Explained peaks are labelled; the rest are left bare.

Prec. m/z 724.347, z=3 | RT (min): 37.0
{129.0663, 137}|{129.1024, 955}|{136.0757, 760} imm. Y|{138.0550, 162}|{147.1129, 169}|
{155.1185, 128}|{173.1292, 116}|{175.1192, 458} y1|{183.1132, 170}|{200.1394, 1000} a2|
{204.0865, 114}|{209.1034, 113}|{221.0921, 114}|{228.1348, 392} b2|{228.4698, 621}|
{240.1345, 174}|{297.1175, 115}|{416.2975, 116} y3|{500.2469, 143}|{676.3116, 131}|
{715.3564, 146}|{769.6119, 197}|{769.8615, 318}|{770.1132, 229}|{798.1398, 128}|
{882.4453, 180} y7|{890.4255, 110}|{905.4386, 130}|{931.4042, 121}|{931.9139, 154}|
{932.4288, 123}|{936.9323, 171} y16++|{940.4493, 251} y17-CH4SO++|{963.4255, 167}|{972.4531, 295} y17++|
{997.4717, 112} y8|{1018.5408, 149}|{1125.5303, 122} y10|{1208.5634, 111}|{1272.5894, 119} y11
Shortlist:
* NLASEKQQM(+15.99)GADGMYDKLR (highly likely)
Formula: C89H147N27O32S2; Monoisotopic mass: 2170.0147 Da; Explained intensity: 42%; Cleavages seen: 8 of 18; Protein match: Paired box protein Pax-6 (PAX6, P26367); Residues: 129-147; Taxon: Homo sapiens; Measured neutral mass: 2170.019 Da; Residues the ladder does not order: N1-L2, S4-Q8, G10-A11, G13-D16, K17-L18

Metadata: This sample is of Homo sapiens origin. Sample conditions: strain: HEK-293T; material: nuclear extract; extract: mNeonGreen-Trap immunoprecipitation. Digestion was done with trypsin. Spectra from Orbitrap Exploris 480, fragmentation method HCD.